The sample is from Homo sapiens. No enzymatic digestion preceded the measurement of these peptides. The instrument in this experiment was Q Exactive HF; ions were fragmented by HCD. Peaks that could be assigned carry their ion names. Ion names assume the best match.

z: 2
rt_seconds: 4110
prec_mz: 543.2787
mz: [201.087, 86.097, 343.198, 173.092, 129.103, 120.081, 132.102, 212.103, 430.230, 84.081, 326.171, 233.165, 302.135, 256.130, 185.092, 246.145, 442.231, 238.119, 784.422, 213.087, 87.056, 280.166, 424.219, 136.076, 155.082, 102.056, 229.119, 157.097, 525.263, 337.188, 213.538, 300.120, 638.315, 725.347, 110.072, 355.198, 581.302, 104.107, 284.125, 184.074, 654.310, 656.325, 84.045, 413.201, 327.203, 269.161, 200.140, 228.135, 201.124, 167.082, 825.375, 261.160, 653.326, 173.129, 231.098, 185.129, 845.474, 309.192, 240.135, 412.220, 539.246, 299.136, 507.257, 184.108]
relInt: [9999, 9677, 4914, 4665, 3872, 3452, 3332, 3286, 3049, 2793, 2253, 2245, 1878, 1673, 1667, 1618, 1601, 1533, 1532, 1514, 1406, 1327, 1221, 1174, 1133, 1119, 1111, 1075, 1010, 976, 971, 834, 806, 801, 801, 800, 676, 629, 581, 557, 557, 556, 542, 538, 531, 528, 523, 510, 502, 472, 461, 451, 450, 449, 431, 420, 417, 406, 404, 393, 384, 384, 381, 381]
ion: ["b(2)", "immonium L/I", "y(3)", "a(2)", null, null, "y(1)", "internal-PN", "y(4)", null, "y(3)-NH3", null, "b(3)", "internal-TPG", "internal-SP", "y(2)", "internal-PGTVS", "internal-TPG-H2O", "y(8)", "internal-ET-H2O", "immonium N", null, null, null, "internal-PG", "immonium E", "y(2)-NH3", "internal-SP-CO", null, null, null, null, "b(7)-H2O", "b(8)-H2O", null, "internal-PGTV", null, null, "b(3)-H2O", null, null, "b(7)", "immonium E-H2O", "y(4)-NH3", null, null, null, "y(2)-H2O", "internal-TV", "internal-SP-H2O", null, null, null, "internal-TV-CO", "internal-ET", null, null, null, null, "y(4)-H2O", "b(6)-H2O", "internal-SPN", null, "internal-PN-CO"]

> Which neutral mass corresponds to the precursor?
In daltons, 1084.543, from (m/z − 1.00728) × 2.

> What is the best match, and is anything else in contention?
AETPGTVSPNL
How sure: almost certain

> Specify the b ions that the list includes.
b2, b3 and b7.

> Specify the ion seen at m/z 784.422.
The ion observed at m/z 784.422 is y(8). It represents the last 8 residues (PGTVSPNL), charge 1+.